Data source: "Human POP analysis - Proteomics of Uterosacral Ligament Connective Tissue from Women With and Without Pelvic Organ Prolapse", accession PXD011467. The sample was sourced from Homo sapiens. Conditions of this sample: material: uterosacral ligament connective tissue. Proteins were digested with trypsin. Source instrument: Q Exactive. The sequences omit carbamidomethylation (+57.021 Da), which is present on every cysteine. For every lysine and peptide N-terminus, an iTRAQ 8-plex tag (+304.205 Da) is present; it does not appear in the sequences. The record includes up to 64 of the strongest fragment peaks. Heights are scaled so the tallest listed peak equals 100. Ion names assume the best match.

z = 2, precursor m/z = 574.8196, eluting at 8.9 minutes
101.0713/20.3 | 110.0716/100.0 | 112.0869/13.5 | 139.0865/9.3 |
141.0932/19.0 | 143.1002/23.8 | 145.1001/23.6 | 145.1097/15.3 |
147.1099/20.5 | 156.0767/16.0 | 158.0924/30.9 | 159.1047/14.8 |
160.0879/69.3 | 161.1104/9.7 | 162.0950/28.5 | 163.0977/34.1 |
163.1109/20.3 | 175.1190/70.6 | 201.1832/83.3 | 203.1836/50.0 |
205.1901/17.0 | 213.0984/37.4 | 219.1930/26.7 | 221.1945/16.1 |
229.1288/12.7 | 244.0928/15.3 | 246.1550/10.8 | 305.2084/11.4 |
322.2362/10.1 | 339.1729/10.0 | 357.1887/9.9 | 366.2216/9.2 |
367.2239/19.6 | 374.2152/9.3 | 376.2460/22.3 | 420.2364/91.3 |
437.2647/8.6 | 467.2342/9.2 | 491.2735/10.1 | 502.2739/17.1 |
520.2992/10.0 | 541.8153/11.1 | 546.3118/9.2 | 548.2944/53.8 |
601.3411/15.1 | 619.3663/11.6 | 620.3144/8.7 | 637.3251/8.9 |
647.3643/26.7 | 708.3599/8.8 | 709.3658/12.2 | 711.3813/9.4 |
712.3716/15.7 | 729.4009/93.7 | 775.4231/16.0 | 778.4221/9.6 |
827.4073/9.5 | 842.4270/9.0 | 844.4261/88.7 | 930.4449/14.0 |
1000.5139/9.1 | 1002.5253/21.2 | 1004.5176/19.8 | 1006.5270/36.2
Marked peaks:
- Imm-Q, 101.0713
- Imm-R-NH3, 112.0869
- y(1)-NH3, 158.0924
- y(1), 175.1190
- y(2)-NH3, 229.1288
- y(2), 246.1550
- y(3)-NH3, 357.1887
- y(3), 374.2152
- b(1), 420.2364
- y(4), 502.2739
- a(2), 520.2992
- b(2), 548.2944
- y(5), 601.3411
- a(3), 619.3663
- b(3), 647.3643
- y(6)-NH3, 712.3716
- y(6), 729.4009
- b(4), 775.4231
Candidate: DQVQQAR
Est. probability: 99%
PTMs: only the fixed ones
Share of listed intensity explained: 34%
Backbone bonds with an ion: 6 of 6
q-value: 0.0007
Organism: Homo sapiens
Residues whose order the peaks leave open: none